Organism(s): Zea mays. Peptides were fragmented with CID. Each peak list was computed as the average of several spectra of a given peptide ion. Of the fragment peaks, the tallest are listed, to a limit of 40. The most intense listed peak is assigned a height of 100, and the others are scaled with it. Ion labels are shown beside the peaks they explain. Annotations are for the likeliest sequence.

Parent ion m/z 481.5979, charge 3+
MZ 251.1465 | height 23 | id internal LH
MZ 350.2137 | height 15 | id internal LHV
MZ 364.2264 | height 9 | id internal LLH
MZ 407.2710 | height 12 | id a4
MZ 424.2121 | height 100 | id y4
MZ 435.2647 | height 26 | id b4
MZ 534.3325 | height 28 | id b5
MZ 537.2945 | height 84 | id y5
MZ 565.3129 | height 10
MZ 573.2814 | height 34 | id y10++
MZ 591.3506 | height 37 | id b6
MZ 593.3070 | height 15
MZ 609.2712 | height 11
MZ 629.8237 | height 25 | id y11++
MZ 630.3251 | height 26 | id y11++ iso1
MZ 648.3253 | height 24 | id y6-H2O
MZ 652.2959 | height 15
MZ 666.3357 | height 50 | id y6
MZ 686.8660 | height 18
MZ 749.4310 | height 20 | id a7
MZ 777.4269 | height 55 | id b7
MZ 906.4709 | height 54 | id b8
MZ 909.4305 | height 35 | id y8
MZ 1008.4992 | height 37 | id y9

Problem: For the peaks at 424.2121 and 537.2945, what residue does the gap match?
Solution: Subtraction gives 113.0824, which matches the residue mass of leucine or isoleucine (L/I) (113.0841).

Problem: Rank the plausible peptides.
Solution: ALLHVGWELGYGK
P(correct): 0.99

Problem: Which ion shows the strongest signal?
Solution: What appears at m/z 424.2121 is y4, namely the last 4 residues (GYGK), charge 1+.

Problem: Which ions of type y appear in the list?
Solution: y4, y5, y6, y8, y9, y10 and y11.

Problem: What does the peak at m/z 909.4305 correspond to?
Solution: The identity of the m/z 909.4305 peak is y8: the last 8 residues (GWELGYGK), charge 1+.